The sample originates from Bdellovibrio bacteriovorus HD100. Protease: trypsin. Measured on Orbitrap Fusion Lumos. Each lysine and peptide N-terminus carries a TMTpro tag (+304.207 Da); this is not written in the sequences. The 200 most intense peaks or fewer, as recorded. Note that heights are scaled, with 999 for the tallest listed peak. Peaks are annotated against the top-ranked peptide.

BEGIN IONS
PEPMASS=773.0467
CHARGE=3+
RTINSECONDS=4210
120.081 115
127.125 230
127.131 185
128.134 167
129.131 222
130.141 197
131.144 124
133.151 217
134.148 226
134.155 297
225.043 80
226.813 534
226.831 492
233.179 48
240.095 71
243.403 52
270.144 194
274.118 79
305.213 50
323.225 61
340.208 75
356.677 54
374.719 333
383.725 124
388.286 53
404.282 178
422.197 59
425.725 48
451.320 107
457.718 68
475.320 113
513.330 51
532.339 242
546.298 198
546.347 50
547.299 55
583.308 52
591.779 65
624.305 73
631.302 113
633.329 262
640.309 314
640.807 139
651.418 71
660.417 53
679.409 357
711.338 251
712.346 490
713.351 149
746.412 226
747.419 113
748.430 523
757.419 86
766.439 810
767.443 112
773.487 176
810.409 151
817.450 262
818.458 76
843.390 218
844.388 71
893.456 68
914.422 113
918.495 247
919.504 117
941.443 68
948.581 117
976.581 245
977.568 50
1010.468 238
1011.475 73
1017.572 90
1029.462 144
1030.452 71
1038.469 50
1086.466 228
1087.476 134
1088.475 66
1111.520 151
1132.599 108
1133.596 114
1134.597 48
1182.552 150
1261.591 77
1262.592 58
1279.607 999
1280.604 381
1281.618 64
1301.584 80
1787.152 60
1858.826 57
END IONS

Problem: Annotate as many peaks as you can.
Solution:
- tag reporter, 127.125
- tag reporter, 127.131
- tag reporter, 128.134
- tag reporter, 129.131
- tag reporter, 130.141
- tag reporter, 131.144
- tag reporter, 133.151
- tag reporter, 134.148
- tag reporter, 134.155
- cleaved tag, 305.213
- y5, 546.298
- y5 13C, 547.299
- b2, 583.308
- y6, 633.329
- b3, 712.346
- b3 13C, 713.351
- y7, 746.412
- y7 13C, 747.419
- y8, 817.450
- y8 13C, 818.458
- b4, 843.390
- b4 13C, 844.388
- b5, 914.422
- y9, 918.495
- y9 13C, 919.504
- y10, 1017.572
- b6, 1029.462
- b7, 1086.466
- b7 13C, 1087.476
- b7 13C2, 1088.475
- y11, 1132.599
- y11 13C, 1133.596
- y11 13C2, 1134.597

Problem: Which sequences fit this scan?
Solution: {"DYEMADGVDVTALSGQSVR": "99%"}

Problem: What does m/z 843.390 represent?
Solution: Identity of m/z 843.390: b4 - the first 4 residues (DYEM), charge 1+.

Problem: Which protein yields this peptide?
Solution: Porin domain-containing protein (Bd1015, Q6MP51), residues 252 to 270.